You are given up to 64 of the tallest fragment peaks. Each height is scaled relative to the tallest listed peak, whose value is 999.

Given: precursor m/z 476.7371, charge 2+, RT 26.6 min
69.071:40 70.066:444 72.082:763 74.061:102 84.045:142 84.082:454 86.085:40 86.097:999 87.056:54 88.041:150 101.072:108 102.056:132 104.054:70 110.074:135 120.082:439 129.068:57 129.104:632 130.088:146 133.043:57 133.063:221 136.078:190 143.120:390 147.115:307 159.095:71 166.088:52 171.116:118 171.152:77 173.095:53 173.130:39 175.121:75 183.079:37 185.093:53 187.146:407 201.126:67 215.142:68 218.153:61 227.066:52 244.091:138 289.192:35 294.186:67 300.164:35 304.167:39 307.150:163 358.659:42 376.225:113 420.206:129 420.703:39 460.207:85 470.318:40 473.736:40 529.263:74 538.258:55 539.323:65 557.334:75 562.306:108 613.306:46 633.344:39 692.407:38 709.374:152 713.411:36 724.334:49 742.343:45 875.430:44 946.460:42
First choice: DQFWSAAK
Reliability: 0.99
PTMs: none
Theoretical neutral mass: 951.4450 Da
Error: +15.3 ppm
Bonds covered: 6 of 7
Order not fixed by the main ion series: D1-Q2
Peak assignments: y1 +K = 147.115; y2 +A = 218.153; y3 +A = 289.192; y4 +S = 376.225; y5 +W = 562.306; y6 +F = 709.374; b2 +DQ = 244.091; y1-H2O = 129.104; y1-NH3 = 130.088; y2-NH3 = 201.126; b2-NH3 = 227.066; a1 = 88.041; Imm-Q-NH3 = 84.045; Imm-K-NH3 = 84.082; Imm-Q = 101.072; Imm-F = 120.082; Imm-W = 159.095

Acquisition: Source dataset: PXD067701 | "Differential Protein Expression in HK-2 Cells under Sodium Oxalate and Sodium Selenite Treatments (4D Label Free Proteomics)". Origin (species): Homo sapiens. Conditions of this sample: strain: HK-2; material: cells. The protease here was trypsin. Precursors were fragmented using HCD; instrument: Q Exactive.